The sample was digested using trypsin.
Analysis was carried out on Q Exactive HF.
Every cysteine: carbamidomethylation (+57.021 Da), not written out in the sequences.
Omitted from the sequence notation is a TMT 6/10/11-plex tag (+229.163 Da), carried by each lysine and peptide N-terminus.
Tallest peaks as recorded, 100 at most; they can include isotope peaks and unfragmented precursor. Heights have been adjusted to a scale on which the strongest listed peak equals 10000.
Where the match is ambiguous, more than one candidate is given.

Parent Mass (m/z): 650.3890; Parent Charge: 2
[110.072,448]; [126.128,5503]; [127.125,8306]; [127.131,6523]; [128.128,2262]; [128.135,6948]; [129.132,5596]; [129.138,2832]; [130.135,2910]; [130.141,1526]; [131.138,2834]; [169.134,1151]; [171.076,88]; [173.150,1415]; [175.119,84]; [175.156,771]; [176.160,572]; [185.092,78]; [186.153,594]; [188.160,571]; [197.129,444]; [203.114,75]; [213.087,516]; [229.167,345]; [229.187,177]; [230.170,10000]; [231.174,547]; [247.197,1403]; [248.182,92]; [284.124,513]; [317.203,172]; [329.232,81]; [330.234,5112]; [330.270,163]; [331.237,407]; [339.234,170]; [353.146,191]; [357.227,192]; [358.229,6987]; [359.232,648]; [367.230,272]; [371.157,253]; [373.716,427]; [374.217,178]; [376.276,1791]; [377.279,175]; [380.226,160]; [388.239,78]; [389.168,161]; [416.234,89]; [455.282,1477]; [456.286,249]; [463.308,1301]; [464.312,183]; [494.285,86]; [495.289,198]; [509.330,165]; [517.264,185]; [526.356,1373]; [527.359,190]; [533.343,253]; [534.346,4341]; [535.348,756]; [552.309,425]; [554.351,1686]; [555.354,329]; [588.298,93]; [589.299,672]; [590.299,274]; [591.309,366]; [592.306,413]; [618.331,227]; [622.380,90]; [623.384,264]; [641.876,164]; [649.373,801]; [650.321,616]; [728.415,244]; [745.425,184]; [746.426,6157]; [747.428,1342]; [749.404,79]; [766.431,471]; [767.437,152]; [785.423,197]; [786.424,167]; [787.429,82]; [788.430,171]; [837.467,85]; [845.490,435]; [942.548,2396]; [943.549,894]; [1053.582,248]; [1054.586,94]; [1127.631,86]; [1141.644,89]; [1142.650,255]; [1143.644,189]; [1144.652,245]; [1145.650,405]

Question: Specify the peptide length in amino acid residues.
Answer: Its length is 8 residues.

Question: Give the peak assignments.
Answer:
y1 376.276
y2 463.308
y3 534.346
y5 746.426
y5++ 373.716
y6 845.490
y7 942.548
b1 358.229
b2 455.282
b3 554.351
b5 766.431
b6 837.467
y5-H2O 728.415
b5-NH3 749.404
a1 330.234
a3 526.356
precursor-NH3++ 641.876
int. PV-CO 169.134
int. PD-CO 185.092
int. PV 197.129
int. PD 213.087
int. PDA 284.124
int. PDAS 371.157
intact tag 230.170
tag reporter 126.128
tag reporter 127.125
tag reporter 127.131
tag reporter 128.128
tag reporter 128.135
tag reporter 129.132
tag reporter 129.138
tag reporter 130.135
tag reporter 130.141
tag reporter 131.138
intact tag iso1 231.174
a1 iso1 331.237
b1 iso1 359.232
y5++ iso1 374.217
y1 iso1 377.279
b2 iso1 456.286
y2 iso1 464.312
a3 iso1 527.359
y3 iso1 535.348
b3 iso1 555.354
y5 iso1 747.428
b5 iso1 767.437
y7 iso1 943.549

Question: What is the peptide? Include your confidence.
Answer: QPVPDASK
Conf.: confident

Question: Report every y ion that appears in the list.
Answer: y1, y2, y3, y5, y6 and y7.

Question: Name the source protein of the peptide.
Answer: PDZ and LIM domain protein 7 (Pdlim7, Q3TJD7), residues 138 to 145.

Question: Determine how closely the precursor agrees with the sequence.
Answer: m/z (calc) = 650.3873; error = +2.7 ppm.

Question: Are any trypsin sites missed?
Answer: Zero missed sites.